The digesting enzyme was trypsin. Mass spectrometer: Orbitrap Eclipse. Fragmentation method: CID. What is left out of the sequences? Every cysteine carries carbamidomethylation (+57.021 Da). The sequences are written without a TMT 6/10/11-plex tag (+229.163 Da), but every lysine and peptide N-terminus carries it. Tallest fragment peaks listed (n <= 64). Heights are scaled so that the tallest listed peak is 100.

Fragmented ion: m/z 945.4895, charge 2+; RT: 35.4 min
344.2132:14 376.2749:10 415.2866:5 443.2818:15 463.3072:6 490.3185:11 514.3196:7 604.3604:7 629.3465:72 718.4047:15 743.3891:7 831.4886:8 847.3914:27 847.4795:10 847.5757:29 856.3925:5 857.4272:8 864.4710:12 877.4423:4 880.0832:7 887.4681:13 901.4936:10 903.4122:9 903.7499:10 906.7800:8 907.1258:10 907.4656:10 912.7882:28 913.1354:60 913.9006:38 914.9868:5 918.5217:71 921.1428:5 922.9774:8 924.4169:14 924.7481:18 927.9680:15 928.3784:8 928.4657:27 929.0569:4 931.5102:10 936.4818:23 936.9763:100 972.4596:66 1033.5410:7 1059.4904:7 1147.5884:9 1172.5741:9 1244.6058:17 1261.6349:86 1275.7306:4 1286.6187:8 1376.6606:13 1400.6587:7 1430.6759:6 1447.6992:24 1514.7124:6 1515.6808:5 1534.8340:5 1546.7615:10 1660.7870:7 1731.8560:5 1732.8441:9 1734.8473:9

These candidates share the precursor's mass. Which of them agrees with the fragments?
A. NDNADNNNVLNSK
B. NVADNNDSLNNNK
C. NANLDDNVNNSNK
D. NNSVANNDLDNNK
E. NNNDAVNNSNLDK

NVADNNDSLNNNK, choice B.

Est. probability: 99%
Identified fragments: 344.2132 = b1, 376.2749 = y1, 415.2866 = a2, 443.2818 = b2, 490.3185 = y2, 514.3196 = b3, 604.3604 = y3, 629.3465 = b4, 718.4047 = y4, 743.3891 = b5, 831.4886 = y5, 857.4272 = b6, 901.4936 = y6-NH3, 918.5217 = y6, 936.4818 = p-H2O 2+, 936.9763 = p-NH3 2+, 972.4596 = b7, 1033.5410 = y7, 1059.4904 = b8, 1147.5884 = y8, 1172.5741 = b9, 1244.6058 = y9-NH3, 1261.6349 = y9, 1286.6187 = b10, 1376.6606 = y10, 1400.6587 = b11, 1430.6759 = y11-NH3, 1447.6992 = y11, 1514.7124 = b12, 1546.7615 = y12